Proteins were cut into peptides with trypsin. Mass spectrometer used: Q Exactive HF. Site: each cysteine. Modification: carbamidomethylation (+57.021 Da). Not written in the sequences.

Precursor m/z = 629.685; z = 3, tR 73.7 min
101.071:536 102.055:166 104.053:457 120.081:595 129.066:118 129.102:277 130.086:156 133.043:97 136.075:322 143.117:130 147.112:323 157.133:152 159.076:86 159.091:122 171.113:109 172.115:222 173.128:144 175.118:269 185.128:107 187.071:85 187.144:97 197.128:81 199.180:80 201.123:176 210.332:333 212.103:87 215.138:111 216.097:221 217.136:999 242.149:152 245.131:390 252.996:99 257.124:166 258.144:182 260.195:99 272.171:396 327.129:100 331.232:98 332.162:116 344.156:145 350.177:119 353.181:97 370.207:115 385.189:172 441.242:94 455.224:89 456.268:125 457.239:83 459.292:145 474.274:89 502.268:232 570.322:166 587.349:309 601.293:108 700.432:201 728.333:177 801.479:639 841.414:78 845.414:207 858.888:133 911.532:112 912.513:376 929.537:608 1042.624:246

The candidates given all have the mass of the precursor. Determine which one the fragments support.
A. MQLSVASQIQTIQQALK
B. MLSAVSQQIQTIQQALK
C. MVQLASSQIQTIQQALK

B (MLSAVSQQIQTIQQALK). Matched b and y fragment ions: 10 for A, 13 for B and 10 for C.

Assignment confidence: 99%
Assignments: y1 147.112, y2 260.195, y3 331.232, y4 459.292, y5 587.349, y6 700.432, y7 801.479, y8 929.537, y9 1042.624, b2 245.131, b3 332.162, b5 502.268, b8 845.414, y1-18 129.102, y1-17 130.086, y5-17 570.322, y8-18 911.532, y8-17 912.513, y8-18(2+) 456.268, b4-18 385.189, a2 217.136, a5 474.274, internal-AV-28 143.117, internal-AL-28 157.133, internal-SA 159.076, internal-AV 171.113, internal-LS-28 173.128, internal-AL 185.128, internal-TI-28 187.144, internal-TI-18 197.128, internal-LS 201.123, internal-TI 215.138, internal-SQ 216.097, internal-QI 242.149, internal-QQ 257.124, internal-SAV 258.144, internal-SQQ 344.156, internal-QQI 370.207, internal-IQQA 441.242, internal-SQQI 457.239, immonium Q 101.071, immonium M 104.053